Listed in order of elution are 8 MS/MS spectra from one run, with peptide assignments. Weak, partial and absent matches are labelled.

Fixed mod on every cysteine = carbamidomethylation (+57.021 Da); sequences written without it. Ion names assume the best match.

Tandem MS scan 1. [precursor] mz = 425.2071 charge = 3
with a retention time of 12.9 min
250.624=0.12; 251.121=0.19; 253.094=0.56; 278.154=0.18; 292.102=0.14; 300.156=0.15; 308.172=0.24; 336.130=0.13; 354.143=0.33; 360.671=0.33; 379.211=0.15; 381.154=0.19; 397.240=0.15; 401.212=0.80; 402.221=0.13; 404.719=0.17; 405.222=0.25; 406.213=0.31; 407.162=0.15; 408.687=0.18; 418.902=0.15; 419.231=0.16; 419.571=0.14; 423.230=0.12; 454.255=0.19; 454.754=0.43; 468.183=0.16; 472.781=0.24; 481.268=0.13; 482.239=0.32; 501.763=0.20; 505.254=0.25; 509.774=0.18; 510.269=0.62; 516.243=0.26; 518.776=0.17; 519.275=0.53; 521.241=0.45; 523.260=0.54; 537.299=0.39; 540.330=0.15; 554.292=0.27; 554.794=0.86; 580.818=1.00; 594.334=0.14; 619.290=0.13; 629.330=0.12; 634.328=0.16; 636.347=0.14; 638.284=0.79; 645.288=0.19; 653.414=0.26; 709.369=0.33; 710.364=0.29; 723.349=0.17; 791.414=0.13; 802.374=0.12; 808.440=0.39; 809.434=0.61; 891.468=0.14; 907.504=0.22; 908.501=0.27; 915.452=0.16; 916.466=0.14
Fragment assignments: 278.154 (y2+), 308.172 (b3+), 379.211 (b4+), 406.213 (y4+), 505.254 (b6-H2O+), 521.241 (y5+), 523.260 (b6+), 634.328 (y6+), 638.284 (b7+)
Top candidate: AVHASGDLDGAMK selected as M+2 (confidence 99%)

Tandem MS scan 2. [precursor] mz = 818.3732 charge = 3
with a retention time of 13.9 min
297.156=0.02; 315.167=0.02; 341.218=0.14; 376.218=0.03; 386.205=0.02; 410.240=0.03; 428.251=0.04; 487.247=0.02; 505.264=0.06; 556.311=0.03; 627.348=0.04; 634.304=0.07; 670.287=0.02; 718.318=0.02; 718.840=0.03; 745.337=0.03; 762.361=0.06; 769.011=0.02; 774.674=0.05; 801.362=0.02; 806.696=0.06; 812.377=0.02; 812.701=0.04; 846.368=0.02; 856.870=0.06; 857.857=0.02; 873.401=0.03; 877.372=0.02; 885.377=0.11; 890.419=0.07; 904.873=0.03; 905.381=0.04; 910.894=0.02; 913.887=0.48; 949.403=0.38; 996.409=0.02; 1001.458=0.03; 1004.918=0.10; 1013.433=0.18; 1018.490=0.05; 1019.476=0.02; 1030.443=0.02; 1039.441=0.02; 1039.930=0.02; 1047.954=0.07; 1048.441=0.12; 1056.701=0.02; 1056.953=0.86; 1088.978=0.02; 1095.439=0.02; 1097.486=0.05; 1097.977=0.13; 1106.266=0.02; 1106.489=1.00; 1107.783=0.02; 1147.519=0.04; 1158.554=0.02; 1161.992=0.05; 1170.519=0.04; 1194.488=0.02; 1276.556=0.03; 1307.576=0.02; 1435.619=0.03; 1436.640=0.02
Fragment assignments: 297.156 (internal-QVS-H2O), 315.167 (internal-QVS), 341.218 (b3+), 376.218 (y3+), 386.205 (internal-VSQA), 410.240 (b4-H2O+), 428.251 (b4+), 487.247 (y4-H2O+), 505.264 (y4+), 556.311 (b5+), 627.348 (b6+), 634.304 (y5+), 745.337 (y6-NH3+), 762.361 (y6+), 812.377 (parent-H2O+++), 812.701 (parent-NH3+++), 856.870 (y14++), 873.401 (y7-NH3+), 885.377 (y15++), 890.419 (y7+), 904.873 (y16-H2O++), 905.381 (y16-NH3++), 913.887 (y16++), 949.403 (y17++), 1001.458 (y8-NH3+), 1004.918 (y18-NH3++), 1013.433 (y18++), 1018.490 (y8+), 1047.954 (y19-H2O++), 1048.441 (y19-NH3++), 1056.953 (y19++), 1097.486 (y20-H2O++), 1097.977 (y20-NH3++), 1106.489 (y20++), 1147.519 (y9+), 1161.992 (y21-NH3++), 1170.519 (y21++), 1276.556 (y10+), 1435.619 (b14+)
Top candidate: LQVSQAGGPSTEEEQQQEEQTK with a sodium ion in place of a proton (+21.982 Da); the site is not settled (confidence 90%)

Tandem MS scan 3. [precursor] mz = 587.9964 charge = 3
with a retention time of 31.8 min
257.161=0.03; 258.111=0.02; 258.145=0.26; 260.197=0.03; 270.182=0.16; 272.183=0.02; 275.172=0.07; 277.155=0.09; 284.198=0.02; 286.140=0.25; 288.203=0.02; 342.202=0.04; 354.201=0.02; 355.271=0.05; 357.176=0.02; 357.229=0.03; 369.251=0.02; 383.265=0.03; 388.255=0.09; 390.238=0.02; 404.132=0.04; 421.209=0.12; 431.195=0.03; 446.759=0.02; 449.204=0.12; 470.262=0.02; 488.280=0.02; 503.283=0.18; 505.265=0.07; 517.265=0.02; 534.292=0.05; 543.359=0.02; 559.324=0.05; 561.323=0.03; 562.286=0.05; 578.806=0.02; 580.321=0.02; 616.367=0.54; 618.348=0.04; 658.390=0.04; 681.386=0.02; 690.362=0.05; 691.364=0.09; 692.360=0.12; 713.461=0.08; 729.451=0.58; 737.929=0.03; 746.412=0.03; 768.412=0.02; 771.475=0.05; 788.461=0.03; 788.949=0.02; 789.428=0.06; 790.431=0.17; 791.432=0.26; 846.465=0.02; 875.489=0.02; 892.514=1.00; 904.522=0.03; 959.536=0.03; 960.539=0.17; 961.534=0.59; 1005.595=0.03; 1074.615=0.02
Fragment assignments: 260.197 (y2+), 357.229 (y7++), 681.386 (y12++), 713.461 (y7+), 737.929 (y13++), 788.461 (y14++)
Top candidate: WTLLEDKYPIGSVIK (confidence 45%)

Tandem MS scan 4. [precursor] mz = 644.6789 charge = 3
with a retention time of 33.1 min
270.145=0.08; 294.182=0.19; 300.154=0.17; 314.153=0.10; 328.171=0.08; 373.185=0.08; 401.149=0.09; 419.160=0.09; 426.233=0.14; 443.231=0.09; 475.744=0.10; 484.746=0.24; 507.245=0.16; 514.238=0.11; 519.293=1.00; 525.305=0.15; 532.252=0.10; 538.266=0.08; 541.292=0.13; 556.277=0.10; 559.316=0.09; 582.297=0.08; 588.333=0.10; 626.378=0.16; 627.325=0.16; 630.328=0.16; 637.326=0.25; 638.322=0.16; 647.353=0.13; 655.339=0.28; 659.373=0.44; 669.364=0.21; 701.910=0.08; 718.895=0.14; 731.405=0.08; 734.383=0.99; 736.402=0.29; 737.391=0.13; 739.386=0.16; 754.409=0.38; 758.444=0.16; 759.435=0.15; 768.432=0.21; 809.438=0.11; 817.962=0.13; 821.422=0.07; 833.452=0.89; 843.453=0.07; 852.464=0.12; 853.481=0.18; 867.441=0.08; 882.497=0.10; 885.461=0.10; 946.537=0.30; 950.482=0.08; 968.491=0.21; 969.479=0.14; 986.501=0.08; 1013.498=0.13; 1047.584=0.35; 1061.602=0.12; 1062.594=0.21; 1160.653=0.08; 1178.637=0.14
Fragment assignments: 270.145 (internal-TPA), 294.182 (y2+), 373.185 (internal-PQF), 426.233 (internal-PATGV), 519.293 (y4+), 525.305 (internal-PATGVV), 538.266 (b6-H2O+), 556.277 (b6+), 630.328 (y5-NH3+), 637.326 (b7-H2O+), 638.322 (b7-NH3+), 647.353 (y5+), 655.339 (b7+), 734.383 (y6+), 736.402 (b8-H2O+), 737.391 (b8-NH3+), 754.409 (b8+), 833.452 (y7+), 843.453 (y16-NH3++), 867.441 (b9-H2O+), 946.537 (y8+), 968.491 (b10-H2O+), 969.479 (b10-NH3+), 986.501 (b10+), 1047.584 (y9+), 1178.637 (y10+)
Top candidate: QTPATGVVMTLVSQPQFK (confidence 99%)

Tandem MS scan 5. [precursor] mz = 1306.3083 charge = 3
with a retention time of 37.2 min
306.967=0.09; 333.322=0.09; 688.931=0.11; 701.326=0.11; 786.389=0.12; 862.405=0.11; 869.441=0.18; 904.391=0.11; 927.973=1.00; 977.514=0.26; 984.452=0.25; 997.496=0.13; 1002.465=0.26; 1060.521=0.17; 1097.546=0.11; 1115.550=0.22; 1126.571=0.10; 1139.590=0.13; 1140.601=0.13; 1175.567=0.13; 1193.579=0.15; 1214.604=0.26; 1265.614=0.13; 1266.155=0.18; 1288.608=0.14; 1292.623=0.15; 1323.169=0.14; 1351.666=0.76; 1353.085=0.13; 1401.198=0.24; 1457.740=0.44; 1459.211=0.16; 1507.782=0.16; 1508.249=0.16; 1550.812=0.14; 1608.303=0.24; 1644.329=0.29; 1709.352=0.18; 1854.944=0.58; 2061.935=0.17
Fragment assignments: 701.326 (b7+), 869.441 (y8+), 927.973 (y19++), 977.514 (y20++), 984.452 (b10-H2O+), 997.496 (y10+), 1002.465 (b10+), 1097.546 (b11-H2O+), 1115.550 (b11+), 1139.590 (y12+), 1140.601 (y12+ M+1), 1214.604 (b12+), 1265.614 (y25++), 1323.169 (y26++), 1351.666 (y27++), 1401.198 (y28++), 1457.740 (y29++), 1550.812 (y31++), 1608.303 (y32++), 1709.352 (y34++), 1854.944 (y19+)
Top candidate: LGAEQMADSVLVGDNAYEVVPGYVAEVAAGAPRPEGADK selected as M+1 (confidence 90%)

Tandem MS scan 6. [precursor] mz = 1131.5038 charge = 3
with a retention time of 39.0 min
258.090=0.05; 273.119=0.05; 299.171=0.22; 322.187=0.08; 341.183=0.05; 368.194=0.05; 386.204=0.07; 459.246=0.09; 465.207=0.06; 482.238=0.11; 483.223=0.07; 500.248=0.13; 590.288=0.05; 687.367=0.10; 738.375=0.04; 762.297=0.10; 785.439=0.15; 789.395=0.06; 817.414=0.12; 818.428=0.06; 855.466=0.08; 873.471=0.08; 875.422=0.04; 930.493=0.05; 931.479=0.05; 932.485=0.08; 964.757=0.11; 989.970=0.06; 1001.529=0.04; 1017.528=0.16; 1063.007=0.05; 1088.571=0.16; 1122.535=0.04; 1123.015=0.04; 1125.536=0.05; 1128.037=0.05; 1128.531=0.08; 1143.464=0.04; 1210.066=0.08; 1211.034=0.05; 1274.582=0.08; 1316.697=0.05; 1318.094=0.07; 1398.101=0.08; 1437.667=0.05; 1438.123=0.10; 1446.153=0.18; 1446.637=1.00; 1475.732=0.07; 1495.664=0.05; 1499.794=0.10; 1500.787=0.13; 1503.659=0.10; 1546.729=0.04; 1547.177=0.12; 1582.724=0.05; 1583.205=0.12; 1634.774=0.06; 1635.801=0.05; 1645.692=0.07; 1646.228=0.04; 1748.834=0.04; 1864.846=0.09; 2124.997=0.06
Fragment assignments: 258.090 (internal-PC), 273.119 (internal-NAS), 299.171 (b3+), 322.187 (y2+), 368.194 (b4-H2O+), 386.204 (b4+), 459.246 (y3+), 482.238 (b5-H2O+), 483.223 (b5-NH3+), 500.248 (b5+), 590.288 (y4+), 817.414 (y6+), 875.422 (y15++), 930.493 (y7+), 1017.528 (y8+), 1063.007 (y18++), 1088.571 (y9+), 1128.531 (y19++), 1210.066 (y20++), 1274.582 (y21++), 1316.697 (y11+), 1318.094 (y22++), 1398.101 (y23++), 1438.123 (y24-NH3++), 1446.637 (y24++), 1503.659 (y25++), 1547.177 (y26++), 1634.774 (y14+), 1864.846 (y16+), 2124.997 (y18+)
Top candidate: INASNPCSEYMFLDDSACN(deam)LASLNLMHFR selected as M+1 (confidence 90%)

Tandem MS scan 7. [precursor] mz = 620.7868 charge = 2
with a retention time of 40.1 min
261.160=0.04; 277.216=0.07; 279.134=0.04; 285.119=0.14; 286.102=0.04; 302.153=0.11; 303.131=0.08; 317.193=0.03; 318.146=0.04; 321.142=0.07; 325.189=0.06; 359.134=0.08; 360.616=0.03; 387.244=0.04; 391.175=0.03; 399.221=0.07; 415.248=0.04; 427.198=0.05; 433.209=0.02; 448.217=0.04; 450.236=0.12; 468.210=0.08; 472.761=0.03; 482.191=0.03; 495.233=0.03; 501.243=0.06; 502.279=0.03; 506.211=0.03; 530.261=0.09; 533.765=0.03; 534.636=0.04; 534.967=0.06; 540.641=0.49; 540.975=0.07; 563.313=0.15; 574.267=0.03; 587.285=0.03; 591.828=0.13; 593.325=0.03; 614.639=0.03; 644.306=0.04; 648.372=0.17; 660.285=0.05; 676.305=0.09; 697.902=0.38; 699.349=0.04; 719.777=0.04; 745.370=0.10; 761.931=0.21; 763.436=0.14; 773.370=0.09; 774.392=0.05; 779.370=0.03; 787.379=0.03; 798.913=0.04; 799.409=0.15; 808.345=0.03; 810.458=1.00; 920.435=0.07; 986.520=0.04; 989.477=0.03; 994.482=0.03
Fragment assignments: 302.153 (b3+), 303.131 (y3-H2O+), 321.142 (y3+), 468.210 (y4+), 530.261 (b5+), 587.285 (b6+), 745.370 (a7+), 773.370 (b7+), 920.435 (b8+)
Top candidate: MLGLDGWFSTN (confidence 75%)

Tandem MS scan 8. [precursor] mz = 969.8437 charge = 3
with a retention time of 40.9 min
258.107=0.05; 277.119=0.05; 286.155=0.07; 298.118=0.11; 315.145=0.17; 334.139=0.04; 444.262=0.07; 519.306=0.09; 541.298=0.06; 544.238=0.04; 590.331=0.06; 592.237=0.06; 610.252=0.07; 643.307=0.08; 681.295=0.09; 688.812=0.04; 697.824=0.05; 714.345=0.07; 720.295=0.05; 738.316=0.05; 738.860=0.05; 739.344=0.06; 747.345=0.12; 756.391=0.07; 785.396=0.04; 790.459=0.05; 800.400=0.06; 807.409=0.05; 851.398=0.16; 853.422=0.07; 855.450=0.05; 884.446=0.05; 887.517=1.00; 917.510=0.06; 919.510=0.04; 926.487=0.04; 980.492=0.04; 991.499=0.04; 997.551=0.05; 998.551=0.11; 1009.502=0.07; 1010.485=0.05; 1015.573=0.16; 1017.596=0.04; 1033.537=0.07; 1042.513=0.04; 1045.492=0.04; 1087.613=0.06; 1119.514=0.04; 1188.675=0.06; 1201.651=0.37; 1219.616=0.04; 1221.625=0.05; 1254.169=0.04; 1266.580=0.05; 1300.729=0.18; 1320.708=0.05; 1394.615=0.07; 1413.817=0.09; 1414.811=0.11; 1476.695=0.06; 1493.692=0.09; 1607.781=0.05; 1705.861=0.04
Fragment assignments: 258.107 (internal-QE), 277.119 (b2+), 286.155 (internal-VW), 315.145 (internal-WQ), 334.139 (internal-FDA), 444.262 (y9++), 519.306 (y5+), 541.298 (internal-PSALTA), 592.237 (b5-H2O+), 610.252 (b5+), 681.295 (b6+), 720.295 (b7-H2O+), 738.316 (b7+), 790.459 (y8+), 851.398 (b8+), 887.517 (y9+), 926.487 (y26+++), 997.551 (y10-H2O+), 998.551 (y10-NH3+), 1015.573 (y10+), 1119.514 (b11-H2O+), 1201.651 (y11+), 1266.580 (b12+), 1300.729 (y12+), 1394.615 (b13+), 1413.817 (y13+), 1414.811 (y13+ M+1), 1493.692 (b14+), 1705.861 (b16+)
Top candidate: EFFDAAGLGTQEQVIVWQPSALTALSK selected as M+1 (confidence 90%)

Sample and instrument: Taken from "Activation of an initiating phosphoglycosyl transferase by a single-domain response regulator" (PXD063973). The sample under study is from Myxococcus xanthus DK 1622. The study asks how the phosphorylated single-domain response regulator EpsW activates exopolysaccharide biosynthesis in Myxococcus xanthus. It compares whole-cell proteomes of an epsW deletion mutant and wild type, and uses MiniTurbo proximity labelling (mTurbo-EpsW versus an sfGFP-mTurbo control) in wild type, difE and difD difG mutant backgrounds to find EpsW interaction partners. Experimental condition: strain: DK1622 background; material: cells. Digest: trypsin. Acquired on Orbitrap Exploris 480 with HCD.